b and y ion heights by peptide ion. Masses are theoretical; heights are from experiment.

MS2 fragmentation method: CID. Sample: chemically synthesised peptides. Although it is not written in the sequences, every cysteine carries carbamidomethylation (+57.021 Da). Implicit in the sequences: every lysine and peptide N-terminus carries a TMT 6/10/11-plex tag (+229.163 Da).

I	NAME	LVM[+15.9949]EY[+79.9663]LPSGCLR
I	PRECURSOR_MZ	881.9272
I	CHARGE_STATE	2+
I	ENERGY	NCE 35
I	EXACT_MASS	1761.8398
#Ion m/z,Abund (%),assignment
1588.735,14.0,b11+
1475.651,6.0,b10+
1420.600,26.0,y11+
1321.532,34.0,y10+
1315.621,5.0,b9+
1258.599,39.0,b8+
1174.496,17.0,y9+
1171.567,4.0,b7+
1074.514,66.0,b6+
1045.454,40.0,y8+
961.430,15.0,b5+
802.424,32.0,y7+
718.401,21.0,b4+
710.804,4.0,y11++
689.340,100.0,y6+
661.269,3.0,y10++
592.287,7.0,y5+
589.358,12.0,b3+
587.752,2.0,y9++
523.230,1.0,y8++
505.255,40.0,y4+
448.234,10.0,y3+
442.323,91.0,b2+
401.716,3.0,y7++
345.174,2.0,y6++
343.254,59.0,b1+
288.203,5.0,y2+

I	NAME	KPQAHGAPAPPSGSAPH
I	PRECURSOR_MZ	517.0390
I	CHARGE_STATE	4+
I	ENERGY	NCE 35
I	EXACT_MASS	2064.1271
#Ion m/z,Abund (%),assignment
917.448,2.0,y10+
749.358,7.0,y8+
658.896,100.0,b9++
652.305,15.0,y7+
637.360,1.0,b16+++
605.009,1.0,b15+++
587.428,1.0,b1+
574.851,36.0,b7++
555.252,2.0,y6+
539.332,2.0,b6++
533.312,2.0,b12+++
510.821,2.0,b5++
504.301,2.0,b11+++
494.746,2.0,y11++
471.950,13.0,b10+++
468.220,2.0,y5+
461.225,2.0,y15+++
459.227,13.0,y10++
439.599,56.0,b9+++
415.920,2.0,b8+++
383.570,14.0,b7+++
375.182,42.0,y8++
359.891,2.0,b6+++
326.656,2.0,y7++
253.130,2.0,y2+

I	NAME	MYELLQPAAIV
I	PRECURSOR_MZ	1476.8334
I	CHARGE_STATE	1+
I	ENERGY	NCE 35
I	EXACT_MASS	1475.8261
#Ion m/z,Abund (%),assignment
1359.754,38.0,b10+
1246.670,24.0,b9+
1175.633,10.0,b8+
1007.543,100.0,b6+
879.485,26.0,b5+
766.401,15.0,b4+
653.317,15.0,b3+
524.274,2.0,b2+

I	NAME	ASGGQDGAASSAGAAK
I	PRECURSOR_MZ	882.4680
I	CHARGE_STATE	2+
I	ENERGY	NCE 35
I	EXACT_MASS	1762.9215
#Ion m/z,Abund (%),assignment
1463.729,8.1,y15+
1388.660,11.4,b15+
1376.697,4.0,y14+
1319.675,2.7,y13+
1317.623,5.4,b14+
1262.654,2.7,y12+
1246.586,2.0,b13+
1189.565,4.0,b12+
1134.595,8.1,y11+
1118.528,8.1,b11+
1031.495,3.4,b10+
1019.568,63.1,y10+
962.547,3.4,y9+
944.464,11.4,b9+
891.510,9.4,y8+
873.426,100.0,b8+
820.473,18.1,y7+
802.389,6.0,b7+
745.368,67.1,b6+
733.441,5.4,y6+
732.368,1.3,y15++
646.409,11.4,y5+
631.831,1.3,y12++
630.341,8.7,b5+
575.371,8.7,y4+
518.350,4.7,y3+
510.288,1.3,y10++
502.282,2.0,b4+
447.313,11.4,y2+
445.261,4.0,b3+
388.239,4.0,b2+
376.276,11.4,y1+
301.207,2.7,b1+

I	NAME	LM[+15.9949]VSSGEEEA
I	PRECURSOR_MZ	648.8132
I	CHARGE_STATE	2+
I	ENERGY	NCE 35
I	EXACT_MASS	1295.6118
#Ion m/z,Abund (%),assignment
1078.529,56.3,b8+
954.372,6.2,y9+
949.486,100.0,b7+
820.444,21.9,b6+
807.337,9.4,y8+
763.422,37.5,b5+
708.268,31.2,y7+
676.390,75.0,b4+
621.236,56.3,y6+
589.358,100.0,b3+
534.204,9.4,y5+
490.290,34.4,b2+
348.140,12.5,y3+
343.254,9.4,b1+
219.098,9.4,y2+